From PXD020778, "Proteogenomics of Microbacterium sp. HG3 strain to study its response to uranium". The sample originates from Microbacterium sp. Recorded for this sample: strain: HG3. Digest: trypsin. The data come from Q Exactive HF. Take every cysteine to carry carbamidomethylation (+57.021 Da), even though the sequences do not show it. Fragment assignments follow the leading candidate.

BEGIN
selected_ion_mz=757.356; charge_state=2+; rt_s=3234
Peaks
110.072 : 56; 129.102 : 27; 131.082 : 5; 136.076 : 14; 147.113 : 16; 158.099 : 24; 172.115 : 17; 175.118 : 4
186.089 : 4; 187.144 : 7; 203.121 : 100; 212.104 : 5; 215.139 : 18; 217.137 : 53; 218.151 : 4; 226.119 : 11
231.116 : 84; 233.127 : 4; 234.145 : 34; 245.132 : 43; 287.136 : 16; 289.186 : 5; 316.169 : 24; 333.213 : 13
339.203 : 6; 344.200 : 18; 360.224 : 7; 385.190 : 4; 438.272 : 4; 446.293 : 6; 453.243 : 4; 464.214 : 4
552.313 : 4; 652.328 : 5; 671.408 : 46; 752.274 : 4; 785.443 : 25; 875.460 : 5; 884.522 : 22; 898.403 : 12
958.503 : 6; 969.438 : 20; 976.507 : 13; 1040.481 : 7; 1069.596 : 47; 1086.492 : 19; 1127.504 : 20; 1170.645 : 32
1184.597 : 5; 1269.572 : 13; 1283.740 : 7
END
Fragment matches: 129.102 (y1-H2O), 136.076 (immonium Y), 147.113 (y1), 217.137 (a2), 218.151 (y2), 245.132 (b2), 289.186 (y3), 316.169 (b3), 360.224 (y4), 652.328 (y6), 898.403 (y8), 969.438 (y9), 1040.481 (y10), 1127.504 (y11), 1269.572 (y13)
Best candidate: MLAASAAMDYEAAAK
Match probability: 99%
Modifications: none
Calculated monoisotopic mass: 1512.6953 Da
Intensity explained: 28%
Backbone bonds with an ion: 11 of 14
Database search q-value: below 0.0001
Precursor neutral mass: 1512.697 Da
Looks chimeric with: MVLTGQVNPQLVSK/2 at m/z 757.43, with 231.116 (b2), 234.145 (y2), 333.213 (y3), 344.200 (b3), 671.408 (y6), 884.522 (y8), 1069.596 (y10), 1170.645 (y11), 1283.740 (y12)